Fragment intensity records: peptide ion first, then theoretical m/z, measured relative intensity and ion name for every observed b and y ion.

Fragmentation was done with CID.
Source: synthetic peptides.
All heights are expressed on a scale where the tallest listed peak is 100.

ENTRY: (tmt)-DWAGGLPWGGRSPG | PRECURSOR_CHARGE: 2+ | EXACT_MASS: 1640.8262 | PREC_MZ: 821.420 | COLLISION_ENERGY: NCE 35
1469.749 (rel. 3) b12
1382.717 (rel. 2) b11
1297.644 (rel. 66) y13
1226.616 (rel. 5) b10
1169.594 (rel. 7) b9
1112.573 (rel. 32) b8
1111.564 (rel. 39) y12
1040.527 (rel. 57) y11
983.506 (rel. 18) y10
926.493 (rel. 15) b7
829.441 (rel. 57) b6
783.904 (rel. 50) b13++
735.378 (rel. 41) b12++
716.357 (rel. 100) b5
691.862 (rel. 80) b11++
659.335 (rel. 19) b4
649.325 (rel. 2) y13++
602.314 (rel. 32) b3
556.286 (rel. 2) y12++
531.276 (rel. 37) b2
530.268 (rel. 18) y6
473.247 (rel. 6) y5
416.225 (rel. 2) y4
358.677 (rel. 2) y7++
345.197 (rel. 53) b1
260.124 (rel. 2) y3

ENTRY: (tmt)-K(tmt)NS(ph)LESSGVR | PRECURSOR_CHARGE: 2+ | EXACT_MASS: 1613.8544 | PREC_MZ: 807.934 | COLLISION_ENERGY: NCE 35
1440.750 (rel. 27) b9
1341.682 (rel. 3) b8
1284.660 (rel. 2) b7
1197.628 (rel. 1) b6
1110.596 (rel. 43) b5
1028.441 (rel. 10) y9
914.398 (rel. 12) y8
747.400 (rel. 100) y7
720.879 (rel. 43) b9++
701.471 (rel. 33) b2
671.344 (rel. 18) b8++
642.834 (rel. 37) b7++
634.315 (rel. 22) y6
599.318 (rel. 1) b6++
587.428 (rel. 33) b1
555.802 (rel. 10) b5++
505.273 (rel. 83) y5
457.703 (rel. 1) y8++
418.241 (rel. 27) y4
374.203 (rel. 3) y7++
331.209 (rel. 13) y3

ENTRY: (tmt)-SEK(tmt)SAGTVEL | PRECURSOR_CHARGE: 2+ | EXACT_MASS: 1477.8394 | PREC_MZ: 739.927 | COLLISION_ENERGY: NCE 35
1218.709 (rel. 2) b8
1162.652 (rel. 2) y9
1119.641 (rel. 3) b7
1033.609 (rel. 6) y8
1018.593 (rel. 2) b6
961.572 (rel. 4) b5
890.535 (rel. 2) b4
803.503 (rel. 2) b3
676.351 (rel. 1) y7
674.380 (rel. 100) b9++
609.858 (rel. 47) b8++
560.324 (rel. 56) b7++
509.800 (rel. 10) b6++
481.290 (rel. 10) b5++
446.245 (rel. 11) b2
317.202 (rel. 2) b1

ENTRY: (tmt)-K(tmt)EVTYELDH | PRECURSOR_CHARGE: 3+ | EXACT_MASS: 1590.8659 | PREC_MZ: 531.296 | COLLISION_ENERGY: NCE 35
815.539 (rel. 2) b3
777.341 (rel. 1) y6
718.906 (rel. 100) b8++
716.471 (rel. 1) b2
676.294 (rel. 2) y5
661.392 (rel. 15) b7++
604.850 (rel. 31) b6++
587.428 (rel. 2) b1
540.329 (rel. 5) b5++
513.230 (rel. 41) y4
503.230 (rel. 11) y8++
458.797 (rel. 13) b4++
438.709 (rel. 6) y7++
408.273 (rel. 12) b3++
389.174 (rel. 2) y6++
384.188 (rel. 9) y3
358.739 (rel. 10) b2++
338.650 (rel. 2) y5++
294.218 (rel. 2) b1++
271.104 (rel. 4) y2
156.077 (rel. 3) y1

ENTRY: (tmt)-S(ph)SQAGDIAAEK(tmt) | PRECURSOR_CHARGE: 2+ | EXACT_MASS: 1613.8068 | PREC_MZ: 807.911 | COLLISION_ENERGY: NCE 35
1239.546 (rel. 4) b10
1218.653 (rel. 5) y10
1131.621 (rel. 1) y9
1110.503 (rel. 2) b9
1039.466 (rel. 3) b8
1003.562 (rel. 3) y8
968.429 (rel. 2) b7
932.525 (rel. 6) y7
875.504 (rel. 2) y6
855.345 (rel. 11) b6
760.477 (rel. 100) y5
740.318 (rel. 2) b5
683.296 (rel. 4) b4
647.393 (rel. 5) y4
612.259 (rel. 3) b3
576.355 (rel. 4) y3
505.318 (rel. 3) y2
397.169 (rel. 2) b1
376.276 (rel. 9) y1

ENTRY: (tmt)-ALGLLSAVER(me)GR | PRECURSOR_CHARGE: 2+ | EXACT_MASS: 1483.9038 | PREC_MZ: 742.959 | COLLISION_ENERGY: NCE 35
1310.799 (rel. 26) b11
1253.778 (rel. 13) b10
1184.711 (rel. 52) y11
1083.661 (rel. 100) b9
1071.627 (rel. 16) y10
1014.605 (rel. 13) y9
954.619 (rel. 33) b8
901.521 (rel. 23) y8
855.550 (rel. 30) b7
788.437 (rel. 23) y7
784.513 (rel. 35) b6
701.405 (rel. 22) y6
697.481 (rel. 94) b5
655.903 (rel. 100) b11++
630.368 (rel. 24) y5
627.393 (rel. 27) b10++
592.859 (rel. 31) y11++
584.397 (rel. 87) b4
536.317 (rel. 14) y10++
531.300 (rel. 16) y4
507.806 (rel. 4) y9++
471.313 (rel. 33) b3
451.264 (rel. 10) y8++
414.291 (rel. 32) b2
402.257 (rel. 52) y3
394.722 (rel. 2) y7++
351.206 (rel. 2) y6++
301.207 (rel. 32) b1
232.140 (rel. 6) y2

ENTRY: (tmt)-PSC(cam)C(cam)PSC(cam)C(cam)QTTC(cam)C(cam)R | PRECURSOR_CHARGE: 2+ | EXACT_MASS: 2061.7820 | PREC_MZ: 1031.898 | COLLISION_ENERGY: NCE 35
1888.678 (rel. 17) b13
1736.574 (rel. 27) y13
1728.647 (rel. 23) b12
1649.542 (rel. 10) y12
1568.616 (rel. 40) b11
1489.511 (rel. 33) y11
1467.569 (rel. 37) b10
1366.521 (rel. 37) b9
1329.480 (rel. 100) y10
1238.462 (rel. 30) b8
1232.427 (rel. 3) y9
1145.396 (rel. 20) y8
1078.432 (rel. 7) b7
985.365 (rel. 63) y7
918.401 (rel. 60) b6
868.790 (rel. 7) y13++
831.369 (rel. 7) b5
825.334 (rel. 53) y6
745.259 (rel. 10) y11++
734.316 (rel. 50) b4
697.276 (rel. 17) y5
665.244 (rel. 10) y10++
616.717 (rel. 20) y9++
596.228 (rel. 20) y4
574.286 (rel. 20) b3
495.180 (rel. 20) y3
493.186 (rel. 7) y7++
414.255 (rel. 17) b2
335.150 (rel. 3) y2

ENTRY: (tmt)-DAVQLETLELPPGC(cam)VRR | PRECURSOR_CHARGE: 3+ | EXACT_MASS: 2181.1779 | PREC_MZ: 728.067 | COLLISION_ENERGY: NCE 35
1341.746 (rel. 20) b10
1297.704 (rel. 5) y11
1228.662 (rel. 55) b9
1196.657 (rel. 1) y10
1099.620 (rel. 10) b8
1083.573 (rel. 6) y9
1004.540 (rel. 58) b16++
986.536 (rel. 34) b7
954.530 (rel. 12) y8
919.501 (rel. 54) y16++
885.488 (rel. 71) b6
883.983 (rel. 7) y15++
841.446 (rel. 75) y7
834.448 (rel. 7) y14++
770.419 (rel. 7) y13++
756.445 (rel. 47) b5
744.393 (rel. 15) y6
713.877 (rel. 41) y12++
649.356 (rel. 78) y11++
647.341 (rel. 5) y5
643.361 (rel. 100) b4
598.832 (rel. 15) y10++
590.319 (rel. 4) y4
542.290 (rel. 8) y9++
515.303 (rel. 38) b3
477.769 (rel. 77) y8++
430.288 (rel. 3) y3
421.227 (rel. 85) y7++
416.234 (rel. 12) b2
372.700 (rel. 11) y6++
345.197 (rel. 16) b1
331.220 (rel. 1) y2
324.174 (rel. 3) y5++